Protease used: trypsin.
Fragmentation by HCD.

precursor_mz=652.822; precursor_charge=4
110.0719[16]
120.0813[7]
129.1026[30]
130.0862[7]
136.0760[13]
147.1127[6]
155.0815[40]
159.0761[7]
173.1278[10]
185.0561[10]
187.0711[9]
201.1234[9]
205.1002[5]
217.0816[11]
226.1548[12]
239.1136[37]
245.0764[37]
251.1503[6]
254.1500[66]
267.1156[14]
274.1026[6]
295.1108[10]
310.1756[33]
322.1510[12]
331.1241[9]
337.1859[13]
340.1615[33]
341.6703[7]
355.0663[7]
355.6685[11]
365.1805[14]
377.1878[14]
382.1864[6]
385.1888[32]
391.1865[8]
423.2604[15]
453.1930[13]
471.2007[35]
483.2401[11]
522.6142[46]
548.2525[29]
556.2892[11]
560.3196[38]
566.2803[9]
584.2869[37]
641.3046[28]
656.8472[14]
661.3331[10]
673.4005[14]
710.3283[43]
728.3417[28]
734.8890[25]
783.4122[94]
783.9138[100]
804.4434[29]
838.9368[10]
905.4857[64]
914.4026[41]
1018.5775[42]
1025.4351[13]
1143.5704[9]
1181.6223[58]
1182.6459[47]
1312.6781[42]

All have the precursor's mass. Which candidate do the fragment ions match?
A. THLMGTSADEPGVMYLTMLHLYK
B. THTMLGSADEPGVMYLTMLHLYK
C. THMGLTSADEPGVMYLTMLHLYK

Selected: B, THTMLGSADEPGVMYLTMLHLYK. Looking at matched b and y ions, we get 19 for A, 21 for B and 18 for C.

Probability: 99%
Annotated peaks:
110.0719 → H immonium
129.1026 → y1-H2O
130.0862 → y1-NH3
136.0760 → Y immonium
147.1127 → y1
155.0815 → int. PG
159.0761 → int. SA
187.0711 → int. AD
217.0816 → int. DE-CO
239.1136 → b2
245.0764 → int. DE
251.1503 → int. LH
254.1500 → int. PGV
267.1156 → int. MY-CO
274.1026 → int. SAD
295.1108 → int. MY
310.1756 → y2
322.1510 → b3-H2O
331.1241 → int. GSAD
340.1615 → b3
355.6685 → b7-H2O++
385.1888 → int. PGVM
391.1865 → b8-H2O++
423.2604 → y3
453.1930 → b4-H2O
471.2007 → b4
483.2401 → int. HTML
522.6142 → y13+++
548.2525 → int. PGVMY
556.2892 → a5
560.3196 → y4
566.2803 → b5-H2O
584.2869 → b5
641.3046 → b6
656.8472 → y10++
661.3331 → int. PGVMYL
673.4005 → y5
710.3283 → b7-H2O
728.3417 → b7
734.8890 → y12++
783.4122 → y13++
783.9138 → y13++ isotope
804.4434 → y6
838.9368 → y14-H2O++
905.4857 → y7
914.4026 → b9
1018.5775 → y8
1025.4351 → b10-H2O
1181.6223 → y9
1312.6781 → y10